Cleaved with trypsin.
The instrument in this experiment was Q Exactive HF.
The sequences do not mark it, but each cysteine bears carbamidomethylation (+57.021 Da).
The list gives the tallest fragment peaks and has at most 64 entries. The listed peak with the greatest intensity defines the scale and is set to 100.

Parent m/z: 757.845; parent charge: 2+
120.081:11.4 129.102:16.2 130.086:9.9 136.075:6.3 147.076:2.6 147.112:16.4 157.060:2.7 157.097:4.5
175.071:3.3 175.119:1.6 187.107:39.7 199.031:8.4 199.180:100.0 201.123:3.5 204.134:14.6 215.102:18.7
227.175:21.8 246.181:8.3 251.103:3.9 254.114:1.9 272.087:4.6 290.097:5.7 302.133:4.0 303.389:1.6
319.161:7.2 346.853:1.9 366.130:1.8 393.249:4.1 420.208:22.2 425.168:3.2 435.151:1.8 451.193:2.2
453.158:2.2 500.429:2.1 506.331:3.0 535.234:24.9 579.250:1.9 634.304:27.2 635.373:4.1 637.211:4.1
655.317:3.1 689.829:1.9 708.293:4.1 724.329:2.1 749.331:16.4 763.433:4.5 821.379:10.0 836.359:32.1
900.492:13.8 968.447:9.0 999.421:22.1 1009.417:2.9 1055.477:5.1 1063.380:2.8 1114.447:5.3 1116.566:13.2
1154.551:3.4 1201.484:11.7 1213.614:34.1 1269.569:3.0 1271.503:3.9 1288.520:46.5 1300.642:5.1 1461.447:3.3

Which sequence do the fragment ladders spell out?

The 2+ precursor at m/z 757.845 corresponds to a neutral mass of 1513.675 Da.

With water plus a proton (19.018) as the starting point, the y ladder from the C-terminus reads:
y1 147.112: +128.094 = K
y2 204.134: +57.022 = G
y3 319.161: +115.027 = D
y4 420.208: +101.047 = T
y5 535.234: +115.026 = D
y6 634.304: +99.070 = V
y7 749.331: +115.027 = D
y8 836.359: +87.028 = S
y9 999.421: +163.062 = Y
y10 1114.447: +115.026 = D
y11 1201.484: +87.037 = S
y12 1288.520: +87.036 = S
Taking the last y ion from MH+ leaves 226.16 = possibly L/I + L/I

Partial sequence: {226.16}SSDYSDVDTDGK.

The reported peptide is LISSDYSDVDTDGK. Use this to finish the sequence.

LI weighs 226.168, for the gap of 226.16.
The peptide's calculated mass is 1513.678 Da.

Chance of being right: 99%
Fragment matches:
a2: 199.180
y12: 1288.520
y2-NH3: 187.107
y8: 836.359
y6: 634.304
y5: 535.234
y4: 420.208
y9: 999.421
b2: 227.175
y1: 147.112
y7: 749.331
y1-H2O: 129.102
y2: 204.134
y11: 1201.484
y1-NH3: 130.086
y3: 319.161
imm(Y): 136.075
internal SSD: 290.097
y10: 1114.447
internal SSD-H2O: 272.087
y3-NH3: 302.133
y12-NH3: 1271.503
internal YS: 251.103
internal IS: 201.123
internal SS: 175.071
internal SS-H2O: 157.060
internal SS-CO: 147.076
internal SSDY: 453.158
internal SDY: 366.130
Likely co-fragmented peptide: DVSPSEHQELFVK/2 at m/z 757.88, with b2 215.102, y2 246.181, y3 393.249, y4 506.331, y5 635.373, y6 763.433, y7 900.492, b9 1009.417, y9 1116.566, y10 1213.614, b11 1269.569